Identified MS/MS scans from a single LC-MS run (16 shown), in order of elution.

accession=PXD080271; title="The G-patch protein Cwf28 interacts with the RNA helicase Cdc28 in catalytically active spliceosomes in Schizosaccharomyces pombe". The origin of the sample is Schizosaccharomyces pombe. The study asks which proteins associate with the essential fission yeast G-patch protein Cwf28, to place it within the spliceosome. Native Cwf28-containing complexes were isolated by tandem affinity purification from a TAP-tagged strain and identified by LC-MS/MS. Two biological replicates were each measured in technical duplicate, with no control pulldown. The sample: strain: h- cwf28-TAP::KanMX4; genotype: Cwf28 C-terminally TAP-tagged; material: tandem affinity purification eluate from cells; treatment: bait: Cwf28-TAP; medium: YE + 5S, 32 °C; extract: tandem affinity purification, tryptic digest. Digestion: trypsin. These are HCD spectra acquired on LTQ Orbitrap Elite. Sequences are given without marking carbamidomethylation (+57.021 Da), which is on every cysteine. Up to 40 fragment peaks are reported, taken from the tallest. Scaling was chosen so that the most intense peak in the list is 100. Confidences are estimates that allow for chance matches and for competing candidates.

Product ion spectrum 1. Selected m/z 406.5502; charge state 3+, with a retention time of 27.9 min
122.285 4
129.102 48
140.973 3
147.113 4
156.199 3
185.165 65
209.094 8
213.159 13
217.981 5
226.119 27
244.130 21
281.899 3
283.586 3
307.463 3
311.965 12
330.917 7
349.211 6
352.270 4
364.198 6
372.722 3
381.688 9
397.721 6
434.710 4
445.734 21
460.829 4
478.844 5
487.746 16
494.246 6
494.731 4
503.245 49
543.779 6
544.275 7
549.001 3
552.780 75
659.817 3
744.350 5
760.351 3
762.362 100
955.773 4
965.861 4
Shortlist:
#1 LVDKPSNDTTK (confidence 99%)
Theoretical neutral mass: 1216.6299 Da
Bond coverage: 6 of 10
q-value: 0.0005
From protein: Protein hob3 (hob3, Q9UUM7)
Order not fixed by the main ion series: P5-D8
Fragment matches: 147.113 -> y1 +K, 349.211 -> y3 +TT, 762.362 -> y7, 381.688 -> y7++, 445.734 -> y8++ +K, 503.245 -> y9++ +D, 552.780 -> y10++ +V, 213.159 -> b2 +LV, 129.102 -> y1-H2O, 744.350 -> y7-H2O, 494.246 -> y9-H2O++, 494.731 -> y9-NH3++, 543.779 -> y10-H2O++, 544.275 -> y10-NH3++, 185.165 -> a2, 244.130 -> internal-DK

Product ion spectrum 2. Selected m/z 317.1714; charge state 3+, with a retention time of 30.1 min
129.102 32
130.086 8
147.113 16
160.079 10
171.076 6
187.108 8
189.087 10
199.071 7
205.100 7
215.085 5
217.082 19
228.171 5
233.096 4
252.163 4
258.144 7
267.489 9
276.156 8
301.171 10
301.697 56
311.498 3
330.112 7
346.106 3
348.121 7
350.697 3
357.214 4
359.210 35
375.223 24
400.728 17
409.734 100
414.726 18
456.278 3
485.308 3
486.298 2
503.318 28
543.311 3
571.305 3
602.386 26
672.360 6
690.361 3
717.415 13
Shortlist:
#1 MTDVKVEK (confidence 99%)
Theoretical neutral mass: 948.4950 Da
Bond coverage: 7 of 7
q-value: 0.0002
From protein: Pre-mRNA-splicing factor ATP-dependent RNA helicase-like protein cdc28 (cdc28, Q10752)
Order not fixed by the main ion series: none
Fragment matches: 147.113 -> y1 +K, 276.156 -> y2 +E, 375.223 -> y3 +V, 503.318 -> y4 +K, 252.163 -> y4++, 602.386 -> y5 +V, 301.697 -> y5++, 717.415 -> y6 +D, 359.210 -> y6++, 409.734 -> y7++ +T, 233.096 -> b2 +MT, 348.121 -> b3 +D, 129.102 -> y1-H2O, 130.086 -> y1-NH3, 258.144 -> y2-H2O, 357.214 -> y3-H2O, 485.308 -> y4-H2O, 350.697 -> y6-NH3++, 400.728 -> y7-H2O++, 215.085 -> b2-H2O, 330.112 -> b3-H2O, 205.100 -> a2, 311.498 -> p-NH3+++, 189.087 -> internal-TD-CO, 199.071 -> internal-TD-H2O, 217.082 -> internal-TD, 228.171 -> internal-VK, 456.278 -> internal-VKVE

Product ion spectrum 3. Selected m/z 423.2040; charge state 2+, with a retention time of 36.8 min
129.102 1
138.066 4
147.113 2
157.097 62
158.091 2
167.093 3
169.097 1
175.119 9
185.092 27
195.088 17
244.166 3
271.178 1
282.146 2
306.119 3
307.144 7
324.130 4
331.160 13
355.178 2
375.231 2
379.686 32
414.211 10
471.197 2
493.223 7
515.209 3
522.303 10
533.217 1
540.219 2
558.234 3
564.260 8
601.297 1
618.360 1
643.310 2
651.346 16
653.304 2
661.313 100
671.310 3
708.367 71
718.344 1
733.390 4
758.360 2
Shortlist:
#1 SPPAWCK (confidence 99%)
Theoretical neutral mass: 844.3902 Da
Bond coverage: 6 of 6
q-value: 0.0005
From protein: Small ribosomal subunit protein uS15 (rps13, P28189)
Order not fixed by the main ion series: none
Fragment matches: 147.113 -> y1 +K, 307.144 -> y2 +C, 493.223 -> y3 +W, 564.260 -> y4 +A, 661.313 -> y5 +P, 331.160 -> y5++, 758.360 -> y6 +P, 379.686 -> y6++, 185.092 -> b2 +SP, 282.146 -> b3 +P, 129.102 -> y1-H2O, 157.097 -> a2, 169.097 -> internal-PA, 355.178 -> internal-PAW, 515.209 -> internal-PAWC
Apparently also in the isolation window: HGEFSLR [z=2] - 175.119 -> y1, 195.088 -> b2, 324.130 -> b3, 471.197 -> b4, 522.303 -> y4, 558.234 -> b5, 651.346 -> y5, 708.367 -> y6

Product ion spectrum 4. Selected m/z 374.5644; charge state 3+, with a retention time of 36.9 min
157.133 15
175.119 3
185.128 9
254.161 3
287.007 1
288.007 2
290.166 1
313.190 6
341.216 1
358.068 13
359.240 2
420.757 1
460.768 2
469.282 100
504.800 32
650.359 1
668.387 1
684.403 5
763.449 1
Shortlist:
#1 IAPRPVEAIR (confidence 90%)
Theoretical neutral mass: 1120.6717 Da
Bond coverage: 6 of 9
Order not fixed by the main ion series: P5-E7, A8-I9
Fragment matches: 175.119 -> y1 +R, 359.240 -> y3 +AI, 684.403 -> y6 +PVE, 420.757 -> y7++ +R, 469.282 -> y8++ +P, 313.190 -> y8+++, 504.800 -> y9++ +A, 185.128 -> b2 +IA, 763.449 -> b7, 460.768 -> y8-NH3++, 157.133 -> a2, 254.161 -> internal-PR, 650.359 -> internal-PRPVEA

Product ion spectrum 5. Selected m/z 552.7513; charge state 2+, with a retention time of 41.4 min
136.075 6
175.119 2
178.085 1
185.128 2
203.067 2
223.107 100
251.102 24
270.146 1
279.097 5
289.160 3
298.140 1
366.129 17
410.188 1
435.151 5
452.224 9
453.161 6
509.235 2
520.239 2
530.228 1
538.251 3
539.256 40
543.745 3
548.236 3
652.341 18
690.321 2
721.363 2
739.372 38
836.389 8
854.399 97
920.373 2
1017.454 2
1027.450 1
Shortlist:
#1 SYDSLSYNR (confidence 99%)
Theoretical neutral mass: 1103.4884 Da
Bond coverage: 8 of 8
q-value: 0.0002
From protein: Pre-mRNA-splicing factor cwf22 (cwf22, Q9P6R9)
Order not fixed by the main ion series: none
Fragment matches: 175.119 -> y1 +R, 289.160 -> y2 +N, 452.224 -> y3 +Y, 539.256 -> y4 +S, 652.341 -> y5 +L, 739.372 -> y6 +S, 854.399 -> y7 +D, 1017.454 -> y8 +Y, 509.235 -> y8++, 251.102 -> b2 +SY, 366.129 -> b3 +D, 453.161 -> b4 +S, 721.363 -> y6-H2O, 836.389 -> y7-H2O, 435.151 -> b4-H2O, 548.236 -> b5-H2O, 223.107 -> a2, 543.745 -> p-H2O++, 203.067 -> internal-DS, 279.097 -> internal-YD, 136.075 -> imm(Y)

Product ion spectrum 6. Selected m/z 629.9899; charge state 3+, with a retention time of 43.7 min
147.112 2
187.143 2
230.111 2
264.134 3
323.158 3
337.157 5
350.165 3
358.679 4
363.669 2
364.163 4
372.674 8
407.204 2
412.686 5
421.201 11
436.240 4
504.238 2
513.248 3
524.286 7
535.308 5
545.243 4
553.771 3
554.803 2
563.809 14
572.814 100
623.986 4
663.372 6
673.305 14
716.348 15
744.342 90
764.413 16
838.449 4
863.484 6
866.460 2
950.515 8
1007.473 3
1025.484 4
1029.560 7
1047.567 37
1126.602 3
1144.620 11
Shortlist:
#1 SRWDQAPPSVTQVSTTK (confidence 99%)
Theoretical neutral mass: 1886.9486 Da
Bond coverage: 11 of 16
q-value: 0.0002
From protein: U2 snRNP component prp10 (prp10, Q10178)
Order not fixed by the main ion series: S1-D4, S14-T16
Fragment matches: 147.112 -> y1 +K, 436.240 -> y4 +STT, 535.308 -> y5 +V, 663.372 -> y6 +Q, 764.413 -> y7 +T, 863.484 -> y8 +V, 950.515 -> y9 +S, 1047.567 -> y10 +P, 524.286 -> y10++, 1144.620 -> y11 +P, 572.814 -> y11++, 545.243 -> b4, 673.305 -> b5 +Q, 337.157 -> b5++, 744.342 -> b6 +A, 372.674 -> b6++, 421.201 -> b7++ +P, 1025.484 -> b9 +PS, 513.248 -> b9++, 1029.560 -> y10-H2O, 1126.602 -> y11-H2O, 563.809 -> y11-H2O++, 363.669 -> b6-H2O++, 364.163 -> b6-NH3++, 412.686 -> b7-NH3++, 1007.473 -> b9-H2O, 504.238 -> b9-H2O++, 553.771 -> b10-H2O++, 716.348 -> a6, 623.986 -> p-H2O+++, 230.111 -> internal-TQ

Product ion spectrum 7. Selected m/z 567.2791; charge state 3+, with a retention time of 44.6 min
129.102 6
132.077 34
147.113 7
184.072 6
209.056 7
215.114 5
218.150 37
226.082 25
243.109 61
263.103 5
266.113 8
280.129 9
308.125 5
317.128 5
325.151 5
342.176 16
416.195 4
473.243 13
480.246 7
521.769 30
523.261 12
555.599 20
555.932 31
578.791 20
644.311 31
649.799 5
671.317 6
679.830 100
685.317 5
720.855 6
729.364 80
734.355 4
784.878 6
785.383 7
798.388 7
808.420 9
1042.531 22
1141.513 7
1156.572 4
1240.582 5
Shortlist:
#1 NQVAMNPHNTIFDAK (confidence 99%)
Theoretical neutral mass: 1698.8148 Da
Bond coverage: 10 of 14
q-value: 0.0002
Order not fixed by the main ion series: N1-Q2, N9-I11, F12-D13
Fragment matches: 147.113 -> y1 +K, 218.150 -> y2 +A, 480.246 -> y4 +FD, 808.420 -> y7 +NTI, 473.243 -> y8++ +H, 1042.531 -> y9 +P, 521.769 -> y9++, 1156.572 -> y10 +N, 578.791 -> y10++, 644.311 -> y11++ +M, 679.830 -> y12++ +A, 729.364 -> y13++ +V, 243.109 -> b2 +NQ, 342.176 -> b3 +V, 129.102 -> y1-H2O, 671.317 -> y12-NH3++, 720.855 -> y13-NH3++, 784.878 -> y14-NH3++, 226.082 -> b2-NH3, 325.151 -> b3-NH3, 215.114 -> a2, 263.103 -> internal-FD, 317.128 -> internal-AMN, 416.195 -> internal-VAMN, 785.383 -> y14-NH3++ iso1

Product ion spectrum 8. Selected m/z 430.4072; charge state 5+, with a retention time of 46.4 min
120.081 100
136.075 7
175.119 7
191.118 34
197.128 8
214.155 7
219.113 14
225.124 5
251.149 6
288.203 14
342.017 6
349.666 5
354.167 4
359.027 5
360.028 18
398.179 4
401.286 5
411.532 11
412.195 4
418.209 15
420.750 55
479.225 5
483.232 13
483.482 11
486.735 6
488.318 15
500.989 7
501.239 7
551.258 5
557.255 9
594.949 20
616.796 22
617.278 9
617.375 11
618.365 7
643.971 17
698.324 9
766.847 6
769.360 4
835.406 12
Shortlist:
#1 FAFLHANDPYHPYYQHK (confidence 90%)
Theoretical neutral mass: 2147.0013 Da
Bond coverage: 7 of 16
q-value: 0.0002
From protein: Pre-mRNA-splicing factor sap114 (sap114, O13900)
Order not fixed by the main ion series: F1-A2, A6-D8, P9-Y10, P12-K17
Fragment matches: 835.406 -> y6, 418.209 -> y6++, 486.735 -> y7++ +H, 616.796 -> y9++ +PY, 411.532 -> y9+++, 766.847 -> y12++ +AND, 557.255 -> y13+++ +H, 594.949 -> y14+++ +L, 643.971 -> y15+++ +F, 219.113 -> b2 +FA, 191.118 -> a2, 251.149 -> internal-LH, 398.179 -> internal-PYH, 120.081 -> imm(F), 136.075 -> imm(Y)

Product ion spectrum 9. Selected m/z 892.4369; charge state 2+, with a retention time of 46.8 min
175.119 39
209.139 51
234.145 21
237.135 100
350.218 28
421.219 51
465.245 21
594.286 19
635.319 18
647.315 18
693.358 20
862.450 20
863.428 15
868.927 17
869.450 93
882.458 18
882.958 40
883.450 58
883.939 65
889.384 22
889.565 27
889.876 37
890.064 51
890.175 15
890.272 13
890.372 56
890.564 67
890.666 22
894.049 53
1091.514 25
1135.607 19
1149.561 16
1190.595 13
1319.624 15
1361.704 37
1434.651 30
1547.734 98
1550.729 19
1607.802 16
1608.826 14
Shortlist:
#1 HVIDEVNDNICQISK (confidence 99%)
Theoretical neutral mass: 1782.8570 Da
Bond coverage: 8 of 14
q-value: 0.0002
From protein: Pre-mRNA-splicing factor cwf10 (cwf10, O94316)
Order not fixed by the main ion series: H1-V2, N7-D8, N9-I10, C11-I13, S14-K15
Fragment matches: 234.145 -> y2 +SK, 635.319 -> y5 +CQI, 862.450 -> y7 +NI, 1091.514 -> y9 +ND, 1190.595 -> y10 +V, 1319.624 -> y11 +E, 1434.651 -> y12 +D, 1547.734 -> y13 +I, 237.135 -> b2 +HV, 350.218 -> b3 +I, 465.245 -> b4 +D, 594.286 -> b5 +E, 693.358 -> b6 +V, 1149.561 -> b10, 1550.729 -> b13 +CQI, 209.139 -> a2

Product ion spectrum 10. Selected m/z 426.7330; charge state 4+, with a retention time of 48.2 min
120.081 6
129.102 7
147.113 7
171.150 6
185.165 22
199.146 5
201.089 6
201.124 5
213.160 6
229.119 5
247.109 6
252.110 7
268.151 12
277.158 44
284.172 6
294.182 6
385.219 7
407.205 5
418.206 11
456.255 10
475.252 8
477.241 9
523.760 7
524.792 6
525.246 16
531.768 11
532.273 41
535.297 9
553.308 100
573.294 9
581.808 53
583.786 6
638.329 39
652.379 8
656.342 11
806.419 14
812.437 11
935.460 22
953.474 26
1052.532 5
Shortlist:
#1 EYLHLPAEVVPATHK (confidence 99%)
Theoretical neutral mass: 1702.9043 Da
Bond coverage: 8 of 14
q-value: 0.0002
Order not fixed by the main ion series: E1-L5, P6-E8
Fragment matches: 147.113 -> y1 +K, 284.172 -> y2 +H, 385.219 -> y3 +T, 456.255 -> y4 +A, 553.308 -> y5 +P, 277.158 -> y5++, 652.379 -> y6 +V, 524.792 -> y10++, 656.342 -> b5, 953.474 -> b8 +PAE, 477.241 -> b8++, 1052.532 -> b9 +V, 129.102 -> y1-H2O, 535.297 -> y5-H2O, 268.151 -> y5-H2O++, 525.246 -> b4-H2O, 638.329 -> b5-H2O, 806.419 -> b7-H2O, 935.460 -> b8-H2O, 171.150 -> internal-VV-CO, 199.146 -> internal-VV, 201.124 -> internal-EV-CO, 229.119 -> internal-EV, 407.205 -> internal-PATH

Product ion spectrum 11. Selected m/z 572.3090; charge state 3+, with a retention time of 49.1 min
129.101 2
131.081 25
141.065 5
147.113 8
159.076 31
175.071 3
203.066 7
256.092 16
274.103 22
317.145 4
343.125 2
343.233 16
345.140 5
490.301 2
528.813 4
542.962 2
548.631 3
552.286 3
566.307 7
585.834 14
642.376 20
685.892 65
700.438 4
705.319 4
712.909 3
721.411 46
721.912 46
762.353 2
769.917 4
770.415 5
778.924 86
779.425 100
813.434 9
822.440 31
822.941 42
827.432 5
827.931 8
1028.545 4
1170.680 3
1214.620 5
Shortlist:
#1 ASDASLNAERPLFPVK (confidence 99%)
Theoretical neutral mass: 1713.9050 Da
Bond coverage: 11 of 15
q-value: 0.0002
From protein: Pre-mRNA-splicing factor cwf5 (cwf5, O59800)
Order not fixed by the main ion series: A8-R10, P11-L12, P14-V15
Fragment matches: 147.113 -> y1 +K, 343.233 -> y3 +PV, 490.301 -> y4 +F, 700.438 -> y6 +PL, 528.813 -> y9++ +AER, 585.834 -> y10++ +N, 642.376 -> y11++ +L, 685.892 -> y12++ +S, 721.411 -> y13++ +A, 778.924 -> y14++ +D, 822.440 -> y15++ +S, 548.631 -> y15+++, 159.076 -> b2 +AS, 274.103 -> b3 +D, 345.140 -> b4 +A, 129.101 -> y1-H2O, 769.917 -> y14-H2O++, 770.415 -> y14-NH3++, 813.434 -> y15-H2O++, 141.065 -> b2-H2O, 256.092 -> b3-H2O, 131.081 -> a2, 317.145 -> a4, 566.307 -> p-H2O+++, 175.071 -> internal-SD-CO, 203.066 -> internal-SD, 721.912 -> y13++ iso1, 779.425 -> y14++ iso1, 822.941 -> y15++ iso1

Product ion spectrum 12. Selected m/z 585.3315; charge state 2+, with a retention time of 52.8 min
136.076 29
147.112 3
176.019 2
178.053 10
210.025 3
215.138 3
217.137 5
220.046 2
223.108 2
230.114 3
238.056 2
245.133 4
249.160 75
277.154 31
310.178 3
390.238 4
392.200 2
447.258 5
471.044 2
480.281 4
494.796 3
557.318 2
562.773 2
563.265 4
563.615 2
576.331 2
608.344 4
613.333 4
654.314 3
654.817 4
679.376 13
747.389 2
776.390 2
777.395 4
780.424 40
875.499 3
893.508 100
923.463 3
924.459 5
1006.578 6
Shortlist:
#1 YILTAQGLYK (confidence 99%)
Theoretical neutral mass: 1168.6492 Da
Bond coverage: 7 of 9
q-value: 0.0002
From protein: Casein kinase II subunit beta (ckb1, P40232)
Order not fixed by the main ion series: Y1-I2, G7-L8
Fragment matches: 147.112 -> y1 +K, 310.178 -> y2 +Y, 480.281 -> y4 +GL, 608.344 -> y5 +Q, 679.376 -> y6 +A, 780.424 -> y7 +T, 893.508 -> y8 +L, 447.258 -> y8++, 277.154 -> b2 +YI, 390.238 -> b3 +L, 875.499 -> y8-H2O, 494.796 -> y9-H2O++, 249.160 -> a2, 576.331 -> p-H2O++, 215.138 -> internal-LT, 136.076 -> imm(Y)

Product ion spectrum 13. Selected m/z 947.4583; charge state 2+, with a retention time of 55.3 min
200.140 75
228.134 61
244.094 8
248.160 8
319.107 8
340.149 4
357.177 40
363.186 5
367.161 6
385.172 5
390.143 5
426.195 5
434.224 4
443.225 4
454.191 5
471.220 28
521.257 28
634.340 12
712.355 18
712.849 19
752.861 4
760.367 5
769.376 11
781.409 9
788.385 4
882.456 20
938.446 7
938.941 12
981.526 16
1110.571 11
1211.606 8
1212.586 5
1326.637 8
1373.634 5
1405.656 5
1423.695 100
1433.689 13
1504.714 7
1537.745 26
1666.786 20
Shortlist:
#1 NIENPDTEVTFISADTK (confidence 99%)
Theoretical neutral mass: 1892.9004 Da
Bond coverage: 14 of 16
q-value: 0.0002
From protein: Pre-mRNA-splicing factor brr2 (brr2, Q9UT24)
Order not fixed by the main ion series: N1-I2, T16-K17
Fragment matches: 248.160 -> y2 +TK, 363.186 -> y3 +D, 434.224 -> y4 +A, 521.257 -> y5 +S, 634.340 -> y6 +I, 781.409 -> y7 +F, 882.456 -> y8 +T, 981.526 -> y9 +V, 1110.571 -> y10 +E, 1211.606 -> y11 +T, 1326.637 -> y12 +D, 1423.695 -> y13 +P, 712.355 -> y13++, 1537.745 -> y14 +N, 769.376 -> y14++, 1666.786 -> y15 +E, 228.134 -> b2 +NI, 357.177 -> b3 +E, 471.220 -> b4 +N, 760.367 -> y14-H2O++, 340.149 -> b3-NH3, 454.191 -> b4-NH3, 200.140 -> a2, 443.225 -> a4, 938.446 -> p-H2O++, 938.941 -> p-NH3++, 244.094 -> internal-EN

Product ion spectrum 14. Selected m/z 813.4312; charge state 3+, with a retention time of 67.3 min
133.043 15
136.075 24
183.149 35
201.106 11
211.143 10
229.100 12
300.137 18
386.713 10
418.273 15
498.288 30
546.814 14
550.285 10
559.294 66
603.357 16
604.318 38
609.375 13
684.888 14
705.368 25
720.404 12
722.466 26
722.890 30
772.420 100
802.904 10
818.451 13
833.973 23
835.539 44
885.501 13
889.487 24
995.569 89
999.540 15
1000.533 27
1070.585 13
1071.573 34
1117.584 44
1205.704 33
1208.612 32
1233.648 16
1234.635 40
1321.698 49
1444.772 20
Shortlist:
#1 LELISHTEIDGIPMALTPFQGR (confidence 90%)
Theoretical neutral mass: 2437.2675 Da
Bond coverage: 6 of 21
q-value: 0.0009
From protein: Pre-mRNA-splicing factor prp12 (prp12, Q9UTT2)
Order not fixed by the main ion series: L1-G11, P13-M14, P18-R22
Fragment matches: 604.318 -> y5, 705.368 -> y6 +T, 818.451 -> y7 +L, 889.487 -> y8 +A, 1117.584 -> y10 +PM, 559.294 -> y10++, 1208.612 -> b11, 1321.698 -> b12 +I, 550.285 -> y10-H2O++, 300.137 -> internal-PMA
Apparently also in the isolation window: RIPEIILCPIYANLPSELQAK [z=3] - 609.375 -> b5, 772.420 -> y7, 835.539 -> b7, 885.501 -> y8, 995.569 -> b8, 999.540 -> y9, 1070.585 -> y10, 1205.704 -> b10, 1233.648 -> y11

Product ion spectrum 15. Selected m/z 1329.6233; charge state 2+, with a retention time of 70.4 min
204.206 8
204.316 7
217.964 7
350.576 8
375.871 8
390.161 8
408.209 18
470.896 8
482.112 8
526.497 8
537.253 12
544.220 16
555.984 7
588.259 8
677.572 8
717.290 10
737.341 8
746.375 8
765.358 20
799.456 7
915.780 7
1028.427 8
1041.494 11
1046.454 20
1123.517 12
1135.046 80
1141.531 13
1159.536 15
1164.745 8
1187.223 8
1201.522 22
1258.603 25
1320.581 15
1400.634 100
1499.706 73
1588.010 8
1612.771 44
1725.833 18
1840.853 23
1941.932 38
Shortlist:
#1 SSSQPTETDLLVAQCLYDLESSSK (confidence 90%)
Theoretical neutral mass: 2657.2378 Da
Bond coverage: 13 of 23
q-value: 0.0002
From protein: Small ribosomal subunit protein eS7 (rps7, Q10101)
Order not fixed by the main ion series: S1-Q4, P5-T6, A13-Q14, L16-Y17, D18-L19, S21-K24
Fragment matches: 408.209 -> y4, 537.253 -> y5 +E, 765.358 -> y7 +DL, 1041.494 -> y9 +LY, 1201.522 -> y10 +C, 1400.634 -> y12 +AQ, 1499.706 -> y13 +V, 1612.771 -> y14 +L, 1725.833 -> y15 +L, 1840.853 -> y16 +D, 1941.932 -> y17 +T, 1135.046 -> y20++ +PTE, 390.161 -> b4, 588.259 -> b6 +PT, 717.290 -> b7 +E, 1046.454 -> b10 +TDL, 1159.536 -> b11 +L, 1258.603 -> b12 +V, 1141.531 -> b11-H2O, 544.220 -> internal-PTETD

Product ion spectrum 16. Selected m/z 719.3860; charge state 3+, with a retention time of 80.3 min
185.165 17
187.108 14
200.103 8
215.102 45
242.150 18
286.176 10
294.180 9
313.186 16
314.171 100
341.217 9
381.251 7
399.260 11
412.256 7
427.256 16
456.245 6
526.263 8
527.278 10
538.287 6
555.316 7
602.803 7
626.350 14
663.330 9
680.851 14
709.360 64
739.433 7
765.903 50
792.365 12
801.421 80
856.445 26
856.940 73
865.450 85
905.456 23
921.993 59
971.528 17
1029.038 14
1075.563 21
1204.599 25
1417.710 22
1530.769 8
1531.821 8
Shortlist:
#1 VDVIQALGGVEGILEHTMFK (confidence 99%)
Theoretical neutral mass: 2155.1347 Da
Bond coverage: 15 of 19
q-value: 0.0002
From protein: Pre-mRNA-splicing factor spp42 (spp42, O14187)
Order not fixed by the main ion series: G9-V10, G12-I13, T17-M18, F19-K20
Fragment matches: 294.180 -> y2 +FK, 526.263 -> y4 +TM, 663.330 -> y5 +H, 792.365 -> y6 +E, 905.456 -> y7 +L, 1075.563 -> y9 +GI, 538.287 -> y9++, 1204.599 -> y10 +E, 602.803 -> y10++, 680.851 -> y12++ +GV, 1417.710 -> y13 +G, 709.360 -> y13++, 765.903 -> y14++ +L, 801.421 -> y15++ +A, 865.450 -> y16++ +Q, 921.993 -> y17++ +I, 971.528 -> y18++ +V, 1029.038 -> y19++ +D, 215.102 -> b2 +VD, 314.171 -> b3 +V, 427.256 -> b4 +I, 555.316 -> b5 +Q, 626.350 -> b6 +A, 739.433 -> b7 +L, 856.445 -> y16-H2O++, 856.940 -> y16-NH3++, 187.108 -> a2, 286.176 -> a3, 399.260 -> a4, 200.103 -> internal-QA, 242.150 -> internal-IQ, 313.186 -> internal-IQA, 341.217 -> internal-VIQ, 412.256 -> internal-VIQA, 456.245 -> internal-DVIQ